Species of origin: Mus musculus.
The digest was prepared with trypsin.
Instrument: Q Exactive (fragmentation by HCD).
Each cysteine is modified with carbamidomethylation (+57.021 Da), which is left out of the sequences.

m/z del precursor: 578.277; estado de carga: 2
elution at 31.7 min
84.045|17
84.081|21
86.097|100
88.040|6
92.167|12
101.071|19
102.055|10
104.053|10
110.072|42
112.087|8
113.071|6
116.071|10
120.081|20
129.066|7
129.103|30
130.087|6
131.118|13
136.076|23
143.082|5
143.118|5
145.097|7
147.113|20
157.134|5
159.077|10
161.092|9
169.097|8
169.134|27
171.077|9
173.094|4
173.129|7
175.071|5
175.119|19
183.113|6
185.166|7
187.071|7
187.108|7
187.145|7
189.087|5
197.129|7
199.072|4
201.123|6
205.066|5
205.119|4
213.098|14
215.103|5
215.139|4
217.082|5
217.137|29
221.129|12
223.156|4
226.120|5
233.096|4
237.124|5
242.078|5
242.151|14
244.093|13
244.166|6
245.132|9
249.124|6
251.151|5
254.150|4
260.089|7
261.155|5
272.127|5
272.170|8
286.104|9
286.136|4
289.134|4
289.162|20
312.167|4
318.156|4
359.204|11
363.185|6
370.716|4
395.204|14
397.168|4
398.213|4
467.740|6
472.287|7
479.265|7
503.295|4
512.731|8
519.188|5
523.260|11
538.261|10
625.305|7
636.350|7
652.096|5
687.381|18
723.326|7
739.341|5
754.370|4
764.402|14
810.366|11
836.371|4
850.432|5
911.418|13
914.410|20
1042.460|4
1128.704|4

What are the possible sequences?
LMTANSPEVHG (0.99)

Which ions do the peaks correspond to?
86.097 [imm L/I], 110.072 [imm H], 217.137 [a2+], 84.045 [imm E-H2O], 213.098 [y2+], 911.418 [y9+], 810.366 [y8+], 102.055 [imm E], 104.053 [imm M], 538.261 [y5+], 245.132 [b2+], 512.731 [y10-H2O++], 625.305 [y6+], 739.341 [y7+], 1042.460 [y10+], 312.167 [y3+]

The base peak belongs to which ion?
Identity of m/z 86.097: imm L/I - the immonium ion of leucine or isoleucine.

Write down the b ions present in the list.
b2.